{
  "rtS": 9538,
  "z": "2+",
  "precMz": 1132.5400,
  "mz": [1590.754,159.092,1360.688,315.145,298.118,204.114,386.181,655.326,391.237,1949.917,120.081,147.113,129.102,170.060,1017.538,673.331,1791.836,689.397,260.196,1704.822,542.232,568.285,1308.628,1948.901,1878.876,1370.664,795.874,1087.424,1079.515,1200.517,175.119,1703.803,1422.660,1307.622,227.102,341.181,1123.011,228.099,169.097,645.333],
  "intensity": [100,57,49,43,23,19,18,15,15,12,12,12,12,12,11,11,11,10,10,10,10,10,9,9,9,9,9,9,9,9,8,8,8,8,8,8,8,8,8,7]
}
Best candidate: WQASSLPADDLC[Carbamidomethyl]TENAIMLK selected as M+1
P(correct): 90%
Alternatives: none in contention
Chemical formula: C97H155N25O33S2
Explained intensity: 67%
Cleavages seen: 11 of 19
Source protein: Cytoplasmic dynein 1 heavy chain 1 (DYNC1H1, Q14204)
Protein positions: 3562-3581
Species: Homo sapiens
Measured neutral mass: 2263.065 Da (M+1 peak)
Residues the ladder does not order: W1-Q2, P7-A8, D10-L11, C12-E14, N15-I17
Explained peaks: 147.113 -> y1, 260.196 -> y2, 391.237 -> y3, 689.397 -> y6, 1079.515 -> y9, 1307.622 -> y11, 1422.660 -> y12, 1590.754 -> y14, 795.874 -> y14++, 1703.803 -> y15, 1948.901 -> y18, 315.145 -> b2, 386.181 -> b3, 673.331 -> b6, 129.102 -> y1-H2O, 298.118 -> b2-NH3, 542.232 -> b5-H2O, 655.326 -> b6-H2O, 645.333 -> a6, 169.097 -> internal PA, 159.092 -> W immonium, 1308.628 -> y11 M+1, 1949.917 -> y18 M+1

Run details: The sample comes from Homo sapiens. Conditions of this sample: material: formalin-fixed paraffin-embedded tumor tissue; clinical group: diffuse large B-cell lymphoma; mixed: patient tumor and super-SILAC cell line standard; extract: tryptic peptides, strong anion exchange fractionation. Proteins were digested with trypsin. The fragments were produced by HCD.